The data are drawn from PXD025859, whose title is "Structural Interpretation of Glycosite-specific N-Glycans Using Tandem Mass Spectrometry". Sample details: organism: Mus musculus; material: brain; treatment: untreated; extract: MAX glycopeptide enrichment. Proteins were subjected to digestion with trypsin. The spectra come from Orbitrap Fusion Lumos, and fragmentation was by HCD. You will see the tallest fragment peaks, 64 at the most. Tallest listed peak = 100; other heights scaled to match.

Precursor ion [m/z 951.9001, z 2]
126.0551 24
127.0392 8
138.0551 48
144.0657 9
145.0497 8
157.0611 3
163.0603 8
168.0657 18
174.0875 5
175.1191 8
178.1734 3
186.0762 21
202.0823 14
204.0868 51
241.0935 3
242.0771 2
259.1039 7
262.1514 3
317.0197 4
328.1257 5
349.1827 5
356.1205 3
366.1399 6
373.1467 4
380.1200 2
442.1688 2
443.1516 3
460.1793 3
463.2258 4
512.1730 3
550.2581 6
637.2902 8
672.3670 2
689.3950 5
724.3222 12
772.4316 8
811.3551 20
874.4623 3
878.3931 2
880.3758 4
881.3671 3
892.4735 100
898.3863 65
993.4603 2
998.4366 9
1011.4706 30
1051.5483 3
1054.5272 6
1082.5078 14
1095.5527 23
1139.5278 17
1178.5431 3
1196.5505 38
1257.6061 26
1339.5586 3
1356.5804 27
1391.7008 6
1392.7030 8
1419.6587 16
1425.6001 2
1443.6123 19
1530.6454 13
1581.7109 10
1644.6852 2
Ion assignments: y1+ (175.1191); y2+ (262.1514); y3+ (349.1827); y4+ (463.2258); y5+ (550.2581); y6+ (637.2902); y7+ (724.3222); y8+ (811.3551); y9+ (898.3863); y10+ (1011.4706); y11+ (1082.5078); y12+ (1139.5278); y13+ (1196.5505); y14+ (1356.5804); y15+ (1443.6123); y16+ (1530.6454); y17+ (1644.6852); b2+ (202.0823); b3+ (259.1039); b4+ (373.1467); b5+ (460.1793); y9-H2O+ (880.3758); y9-NH3+ (881.3671); y10-H2O+ (993.4603); y13-H2O+ (1178.5431); y14-NH3+ (1339.5586); y15-H2O+ (1425.6001); b3-H2O+ (241.0935); b3-NH3+ (242.0771); b4-NH3+ (356.1205); b5-H2O+ (442.1688); b5-NH3+ (443.1516); a2+ (174.0875)
Top hit: NSGNSSC(+57.02)GGAISSSSSNSSR (confidence 99%)
Mods: carbamidomethylation on C7; Elemental formula: C68H115N27O35S; Calculated mass: 1901.7770 Da; Precursor mass error: +4.6 ppm; Share of listed intensity explained: 44%; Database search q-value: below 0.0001; Neutral mass: 1901.786 Da; Residues whose order the peaks leave open: N1-S2